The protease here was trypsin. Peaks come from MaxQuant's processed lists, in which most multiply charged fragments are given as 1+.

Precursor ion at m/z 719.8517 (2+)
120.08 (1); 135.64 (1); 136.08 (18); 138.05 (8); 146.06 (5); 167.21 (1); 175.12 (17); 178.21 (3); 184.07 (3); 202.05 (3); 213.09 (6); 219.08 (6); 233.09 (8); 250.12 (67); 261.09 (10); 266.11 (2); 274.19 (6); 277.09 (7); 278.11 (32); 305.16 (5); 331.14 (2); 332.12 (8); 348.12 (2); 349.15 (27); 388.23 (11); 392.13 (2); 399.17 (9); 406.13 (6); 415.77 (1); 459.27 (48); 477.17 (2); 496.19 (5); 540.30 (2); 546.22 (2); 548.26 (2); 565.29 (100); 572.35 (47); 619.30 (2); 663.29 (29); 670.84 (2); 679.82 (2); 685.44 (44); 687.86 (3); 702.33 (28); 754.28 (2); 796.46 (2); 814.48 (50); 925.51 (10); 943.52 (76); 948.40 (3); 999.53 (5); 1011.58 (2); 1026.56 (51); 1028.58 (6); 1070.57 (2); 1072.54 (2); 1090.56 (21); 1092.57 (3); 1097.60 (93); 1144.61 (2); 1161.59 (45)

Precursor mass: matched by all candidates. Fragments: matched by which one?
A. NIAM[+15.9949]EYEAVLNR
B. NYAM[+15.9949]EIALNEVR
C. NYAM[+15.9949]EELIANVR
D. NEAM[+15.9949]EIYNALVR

C

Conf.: 0.99
What each peak is: 1097.60 is y10-CH4SO; 943.52 is y8; 250.12 is a2; 1026.56 is y9-CH4SO; 814.48 is y7; 459.27 is y4; 572.35 is y5; 1161.59 is y10; 685.44 is y6; 278.11 is b2; 349.15 is b3; 1090.56 is y9; 136.08 is imm(Y); 175.12 is y1; 388.23 is y3; 925.51 is y8-H2O; 261.09 is b2-NH3; 332.12 is b3-NH3; 277.09 is int M[+15.9949]E; 274.19 is y2; 406.13 is int M[+15.9949]EE; 219.08 is int AM[+15.9949]; 496.19 is b4; 796.46 is y7-H2O; 754.28 is b6; 1072.54 is y9-H2O; 331.14 is b3-H2O; 348.12 is int AM[+15.9949]E; 477.17 is int AM[+15.9949]EE